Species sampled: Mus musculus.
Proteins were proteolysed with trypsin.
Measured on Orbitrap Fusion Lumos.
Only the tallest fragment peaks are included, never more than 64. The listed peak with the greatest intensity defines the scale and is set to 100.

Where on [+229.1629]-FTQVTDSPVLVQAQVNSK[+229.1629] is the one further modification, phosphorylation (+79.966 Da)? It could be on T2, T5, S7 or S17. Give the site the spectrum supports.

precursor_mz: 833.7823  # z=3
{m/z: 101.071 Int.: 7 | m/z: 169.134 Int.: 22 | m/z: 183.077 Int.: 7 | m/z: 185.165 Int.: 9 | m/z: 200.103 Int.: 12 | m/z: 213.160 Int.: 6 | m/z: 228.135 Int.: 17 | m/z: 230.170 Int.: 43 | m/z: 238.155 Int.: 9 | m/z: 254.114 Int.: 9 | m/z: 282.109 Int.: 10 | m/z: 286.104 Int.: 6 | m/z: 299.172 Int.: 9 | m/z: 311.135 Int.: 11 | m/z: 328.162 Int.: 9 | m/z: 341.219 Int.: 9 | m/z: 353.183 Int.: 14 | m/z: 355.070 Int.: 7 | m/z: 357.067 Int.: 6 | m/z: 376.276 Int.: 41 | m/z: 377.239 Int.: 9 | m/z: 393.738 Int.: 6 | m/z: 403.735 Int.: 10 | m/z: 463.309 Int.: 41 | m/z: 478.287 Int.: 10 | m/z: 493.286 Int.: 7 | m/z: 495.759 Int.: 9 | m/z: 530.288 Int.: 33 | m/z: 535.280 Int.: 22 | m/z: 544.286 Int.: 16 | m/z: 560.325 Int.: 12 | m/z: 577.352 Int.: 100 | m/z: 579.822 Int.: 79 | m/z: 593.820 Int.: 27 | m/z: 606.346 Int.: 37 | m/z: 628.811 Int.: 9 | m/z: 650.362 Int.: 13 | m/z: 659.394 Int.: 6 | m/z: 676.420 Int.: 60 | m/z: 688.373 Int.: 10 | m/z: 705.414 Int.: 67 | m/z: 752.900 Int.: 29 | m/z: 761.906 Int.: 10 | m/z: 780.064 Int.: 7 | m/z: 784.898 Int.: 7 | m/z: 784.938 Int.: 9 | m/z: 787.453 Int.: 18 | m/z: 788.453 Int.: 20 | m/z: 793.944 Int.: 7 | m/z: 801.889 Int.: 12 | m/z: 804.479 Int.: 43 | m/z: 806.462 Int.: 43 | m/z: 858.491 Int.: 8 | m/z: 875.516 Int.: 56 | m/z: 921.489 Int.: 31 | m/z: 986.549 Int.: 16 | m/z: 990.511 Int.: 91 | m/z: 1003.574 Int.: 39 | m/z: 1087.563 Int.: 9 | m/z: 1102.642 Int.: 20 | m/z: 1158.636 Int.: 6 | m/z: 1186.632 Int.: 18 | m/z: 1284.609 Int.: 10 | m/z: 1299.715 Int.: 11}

The modified residue is S7: [+229.1629]-FTQVTDS[+79.9663]PVLVQAQVNSK[+229.1629]. Evidence: b5 at 806.462 and b6 at 921.489. Fits S7. Does not fit T5. The ions b3 at 606.346, b4 at 705.414 and b5 at 806.462 fit S7 and not T2. Checked against y3 at 577.352, y4 at 676.420 and y6 at 875.516: S7 fits, no fit for S17.

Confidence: 0.99
Peak annotations: y1 (376.276) | y2 (463.309) | y3 (577.352) | y4 (676.420) | y5 (804.479) | y6 (875.516) | y7 (1003.574) | y8 (1102.642) | b1 (377.239) | b2 (478.287) | b3 (606.346) | b4 (705.414) | b5 (806.462) | b6 (921.489) | b9 (1284.609) | y3-NH3 (560.325) | y4-NH3 (659.394) | y5-NH3 (787.453) | y5-H2O++ (393.738) | y6-NH3 (858.491) | y7-NH3 (986.549) | y7-H2O++ (493.286) | b5-H2O (788.453) | b7-H3PO4 (990.511) | b8-H3PO4 (1087.563) | b9-H3PO4 (1186.632) | b10-H3PO4 (1299.715) | int(VL-CO) (185.165) | int(QA) (200.103) | int(VL) (213.160) | int(QV) (228.135) | int(VQA) (299.172) | int(QAQ) (328.162) | int(LVQ) (341.219) | imm(Q) (101.071) | whole tag (230.170)